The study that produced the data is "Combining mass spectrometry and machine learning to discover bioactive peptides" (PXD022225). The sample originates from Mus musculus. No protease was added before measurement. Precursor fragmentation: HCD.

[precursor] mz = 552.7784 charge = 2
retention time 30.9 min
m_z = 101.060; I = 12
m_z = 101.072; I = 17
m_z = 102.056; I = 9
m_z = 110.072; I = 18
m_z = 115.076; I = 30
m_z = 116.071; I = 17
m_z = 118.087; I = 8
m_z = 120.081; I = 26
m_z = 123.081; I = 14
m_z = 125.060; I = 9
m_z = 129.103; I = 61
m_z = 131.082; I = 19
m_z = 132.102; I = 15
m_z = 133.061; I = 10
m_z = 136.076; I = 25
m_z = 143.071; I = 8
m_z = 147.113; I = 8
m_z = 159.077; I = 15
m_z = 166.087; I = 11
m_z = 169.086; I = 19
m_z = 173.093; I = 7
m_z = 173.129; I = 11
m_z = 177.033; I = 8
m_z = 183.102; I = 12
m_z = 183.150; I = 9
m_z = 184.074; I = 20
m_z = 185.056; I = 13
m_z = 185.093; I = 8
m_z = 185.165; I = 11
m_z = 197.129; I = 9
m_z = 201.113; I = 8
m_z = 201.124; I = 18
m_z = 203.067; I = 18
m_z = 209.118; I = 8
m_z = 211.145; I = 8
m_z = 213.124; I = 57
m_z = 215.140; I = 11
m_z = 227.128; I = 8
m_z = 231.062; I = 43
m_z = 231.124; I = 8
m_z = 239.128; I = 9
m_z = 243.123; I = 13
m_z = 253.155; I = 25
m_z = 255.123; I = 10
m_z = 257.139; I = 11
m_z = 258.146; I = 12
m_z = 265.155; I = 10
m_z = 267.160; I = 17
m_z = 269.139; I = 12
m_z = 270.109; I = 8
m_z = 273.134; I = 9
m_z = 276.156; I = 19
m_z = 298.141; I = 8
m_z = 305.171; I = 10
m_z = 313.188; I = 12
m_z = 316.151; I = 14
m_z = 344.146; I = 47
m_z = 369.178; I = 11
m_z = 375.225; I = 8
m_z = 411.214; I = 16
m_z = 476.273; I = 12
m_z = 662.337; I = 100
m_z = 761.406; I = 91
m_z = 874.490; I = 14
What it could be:
- DDIVGETVEK (secure, 99%)
Calculated monoisotopic mass: 1103.5346 Da | Precursor mass error: +6.9 ppm | Bond coverage: 7 of 9 | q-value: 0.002 | Protein: Microtubule-associated protein 4 (Map4, P27546) | Species: Mus musculus | Neutral mass: 1103.542 Da | Order not fixed by the main ion series: G5-E6
Identified fragments: {"662.34": "y6", "761.41": "y7", "129.10": "y1-H2O", "344.15": "b3", "231.06": "b2", "276.16": "y2", "203.07": "a2", "316.15": "a3", "874.49": "y8", "258.15": "y2-H2O", "476.27": "y4", "102.06": "imm E", "147.11": "y1", "375.23": "y3"}